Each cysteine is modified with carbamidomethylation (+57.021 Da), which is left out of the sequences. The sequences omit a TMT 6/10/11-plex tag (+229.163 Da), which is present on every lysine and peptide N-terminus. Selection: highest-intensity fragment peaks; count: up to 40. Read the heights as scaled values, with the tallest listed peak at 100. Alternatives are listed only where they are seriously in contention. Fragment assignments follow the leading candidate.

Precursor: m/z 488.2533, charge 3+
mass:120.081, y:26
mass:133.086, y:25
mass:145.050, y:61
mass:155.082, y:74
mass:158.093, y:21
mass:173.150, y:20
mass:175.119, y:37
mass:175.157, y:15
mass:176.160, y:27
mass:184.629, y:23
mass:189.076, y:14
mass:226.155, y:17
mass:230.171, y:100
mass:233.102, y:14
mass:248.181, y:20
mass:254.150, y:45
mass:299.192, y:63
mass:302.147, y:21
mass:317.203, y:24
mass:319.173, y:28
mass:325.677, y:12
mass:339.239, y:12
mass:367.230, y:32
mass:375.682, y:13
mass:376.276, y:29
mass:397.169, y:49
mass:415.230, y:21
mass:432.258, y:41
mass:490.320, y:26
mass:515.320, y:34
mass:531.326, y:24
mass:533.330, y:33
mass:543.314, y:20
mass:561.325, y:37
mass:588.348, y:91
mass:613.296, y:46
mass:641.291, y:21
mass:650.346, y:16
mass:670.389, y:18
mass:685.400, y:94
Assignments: tag ion 230.171; y7 685.400; y6 588.348; int PG 155.082; b1 397.169; a3 613.296; int PGV 254.150; y4 432.258; y1 175.119; y3 319.173; imm(F) 120.081; y5 531.326; b3 641.291; y3-NH3 302.147; y1-NH3 158.093; y4-NH3 415.230; b3-H3PO4 543.314
First choice: S[+79.9663]PFHPGVLGSR, probability 99%
Mass error: +3.3 ppm
Intensity explained: 57%
Cleavages seen: 8 of 10
Measured neutral mass: 1461.738 Da
Residues whose order the peaks leave open: P2-F3, G9-S10

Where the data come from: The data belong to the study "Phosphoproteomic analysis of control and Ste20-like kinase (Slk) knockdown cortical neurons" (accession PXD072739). This one is from Mus musculus. Conditions of this sample: material: cultured cortical neurons; time: 14-15 days in vitro; medium: Basal Medium Eagle with B-27, FBS, glucose, L-glutamine; extract: phosphopeptide enrichment; mixed conditions: control vector (channels 126-128C) and Slk knockdown shRNA (channels 129N-131). Proteins were subjected to digestion with trypsin. Which instrument and fragmentation? Q Exactive and HCD.